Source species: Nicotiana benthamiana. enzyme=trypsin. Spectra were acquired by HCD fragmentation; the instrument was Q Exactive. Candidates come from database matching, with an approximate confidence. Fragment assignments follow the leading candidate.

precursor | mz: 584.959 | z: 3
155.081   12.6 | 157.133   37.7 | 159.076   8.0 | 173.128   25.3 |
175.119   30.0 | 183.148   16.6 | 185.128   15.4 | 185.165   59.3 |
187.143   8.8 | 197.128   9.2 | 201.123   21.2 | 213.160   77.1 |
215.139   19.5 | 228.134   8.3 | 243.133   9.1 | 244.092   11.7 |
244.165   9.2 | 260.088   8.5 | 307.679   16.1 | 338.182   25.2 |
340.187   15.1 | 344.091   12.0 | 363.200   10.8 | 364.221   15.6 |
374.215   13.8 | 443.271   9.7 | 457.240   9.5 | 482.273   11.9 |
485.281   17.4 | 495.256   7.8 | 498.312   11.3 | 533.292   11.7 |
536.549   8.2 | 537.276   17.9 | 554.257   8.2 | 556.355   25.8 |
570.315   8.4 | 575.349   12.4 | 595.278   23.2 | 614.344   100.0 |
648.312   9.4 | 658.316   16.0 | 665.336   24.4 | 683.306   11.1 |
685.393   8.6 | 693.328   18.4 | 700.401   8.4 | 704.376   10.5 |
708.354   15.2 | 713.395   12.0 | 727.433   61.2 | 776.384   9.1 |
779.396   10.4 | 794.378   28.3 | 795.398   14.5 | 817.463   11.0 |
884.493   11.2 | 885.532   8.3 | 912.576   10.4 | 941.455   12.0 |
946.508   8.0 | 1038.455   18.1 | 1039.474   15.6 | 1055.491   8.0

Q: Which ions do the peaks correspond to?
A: y1 (175.119), y3 (374.215), y4 (537.276), y5 (665.336), y6 (794.378), y7 (941.455), y8 (1055.491), b2 (201.123), b4 (457.240), y5-NH3 (648.312), y8-NH3 (1038.455), b7-NH3 (795.398), a2 (173.128)

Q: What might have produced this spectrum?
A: ISQQLQNFEQYQAR, confident, 99%
Probable second peptide in the scan: RISQEVSGDALGDEFK [z=3] - b4 (485.281), y6 (708.354), b6 (713.395), y7 (779.396)